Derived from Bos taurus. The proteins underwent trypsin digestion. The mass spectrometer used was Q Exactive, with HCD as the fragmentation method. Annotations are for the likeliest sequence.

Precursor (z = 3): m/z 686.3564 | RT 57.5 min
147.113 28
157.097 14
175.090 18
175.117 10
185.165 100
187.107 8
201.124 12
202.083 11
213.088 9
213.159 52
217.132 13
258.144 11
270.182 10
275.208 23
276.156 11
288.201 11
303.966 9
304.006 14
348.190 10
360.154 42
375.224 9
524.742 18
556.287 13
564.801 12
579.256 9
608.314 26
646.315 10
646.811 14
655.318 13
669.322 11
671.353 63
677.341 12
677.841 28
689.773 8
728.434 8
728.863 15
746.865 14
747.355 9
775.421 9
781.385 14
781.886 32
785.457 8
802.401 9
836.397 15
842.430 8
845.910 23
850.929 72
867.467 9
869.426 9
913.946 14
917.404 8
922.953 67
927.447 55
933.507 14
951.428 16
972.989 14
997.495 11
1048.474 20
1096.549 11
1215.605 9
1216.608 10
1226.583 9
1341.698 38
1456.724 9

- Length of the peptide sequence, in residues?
  Length: 19 residues.

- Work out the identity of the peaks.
  185.165: a2, 850.929: y15++, 922.953: y17++, 671.353: y12++, 213.159: b2, 360.154: internal-PFD, 1341.698: y12, 147.113: y1, 275.208: y2, 728.863: y13++, 913.946: y17-H2O++, 157.097: internal-VG, 997.495: b10-H2O, 270.182: b3, 1456.724: y13, 213.088: internal-DP, 802.401: y14++, 187.107: y3-NH3++, 785.457: y7, 728.434: y6

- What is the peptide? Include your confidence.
  IVGSPFDPTTEQGPQIDKK, 99%
Likely co-fragmented peptide: TNHIGHTGYLNTVTVSPDGSLC[+57.0215]ASGGK, charge 4, m/z 686.59; its peaks: 348.190: y4, 579.256: y6, 836.397: y9, 1048.474: y11